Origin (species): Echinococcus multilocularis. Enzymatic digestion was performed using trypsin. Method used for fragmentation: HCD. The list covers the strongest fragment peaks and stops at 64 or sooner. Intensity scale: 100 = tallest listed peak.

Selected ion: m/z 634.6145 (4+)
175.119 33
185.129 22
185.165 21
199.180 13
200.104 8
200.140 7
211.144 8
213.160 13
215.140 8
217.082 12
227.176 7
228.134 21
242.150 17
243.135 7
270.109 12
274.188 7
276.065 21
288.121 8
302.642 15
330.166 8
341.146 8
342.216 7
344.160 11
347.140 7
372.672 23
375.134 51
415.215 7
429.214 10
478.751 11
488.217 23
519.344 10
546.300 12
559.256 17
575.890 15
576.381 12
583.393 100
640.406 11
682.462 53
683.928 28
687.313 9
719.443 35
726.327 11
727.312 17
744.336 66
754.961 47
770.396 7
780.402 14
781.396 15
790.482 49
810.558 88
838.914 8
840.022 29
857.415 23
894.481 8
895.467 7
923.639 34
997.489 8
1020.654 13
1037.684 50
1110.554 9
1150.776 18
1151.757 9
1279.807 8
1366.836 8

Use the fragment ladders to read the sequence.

From precursor m/z 634.6145 and charge 4+, the neutral mass comes to 2534.429 Da.

Here is the y series, read from the C-terminus and starting from water plus a proton (19.018):
y1 175.119: +156.101 = R
y2 274.188: +99.069 = V
y ion 583.393: +309.205 = an open gap
y ion 682.462: +99.069 = V
y ion 810.558: +128.096 = K
y ion 923.639: +113.081 = L/I
y ion 1037.684: +114.045 = N
y ion 1150.776: +113.092 = L/I
y ion 1279.807: +129.031 = E
y ion 1366.836: +87.029 = S
What is left from the last y ion to MH+: 1168.60 = an open gap

b-ion series, N-terminus onward, starting at 1.007 (a proton):
b2 276.065: +275.058 = tentatively C(+57.02) + D, order unknown
b3 375.134: +99.069 = V
b4 488.217: +113.083 = L/I
b5 559.256: +71.039 = A
b6 687.313: +128.057 = Q
b7 744.336: +57.023 = G
b8 857.415: +113.079 = L/I

From b 857.415, y 1366.836 and the neutral mass: 312.19 = maybe R + R

That gives {275.058}VLAQGL{312.19}SELNLKV{309.205}VR; these steps do not settle the rest. Read L as L or I.

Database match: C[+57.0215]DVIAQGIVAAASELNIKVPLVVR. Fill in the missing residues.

- C[+57.0215]D: calculated 275.058, observed 275.058
- VAAA: calculated 312.180, observed 312.19
- PLV: calculated 309.205, observed 309.205
Calculated mass 2534.425 Da; observed 2534.429 Da.

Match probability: 99%
Fragment ions:
y5: 583.393
y7: 810.558
b7: 744.336
y6: 682.462
b3: 375.134
y9: 1037.684
y15++: 790.482
y14++: 754.961
y13++: 719.443
y8: 923.639
y1: 175.119
y16++: 840.022
y12++: 683.928
b4: 488.217
b8: 857.415
internal-IA: 185.129
b2: 276.065
internal-VI-CO: 185.165
internal-LN: 228.134
y10: 1150.776
b5: 559.256
b7-NH3: 727.312
internal-VAA: 242.150
y10++: 575.890
internal-VI: 213.160
y9-NH3: 1020.654
internal-SE: 217.082
internal-ASE-H2O: 270.109
y11++: 640.406
b7-H2O: 726.327
y9++: 519.344
b6: 687.313
internal-SEL: 330.166
internal-AQ: 200.104
y11: 1279.807
y12: 1366.836
internal-EL-CO: 215.140
internal-ASE: 288.121
internal-PL: 211.144
a3: 347.140
internal-LN-CO: 200.140
internal-EL: 243.135
y2: 274.188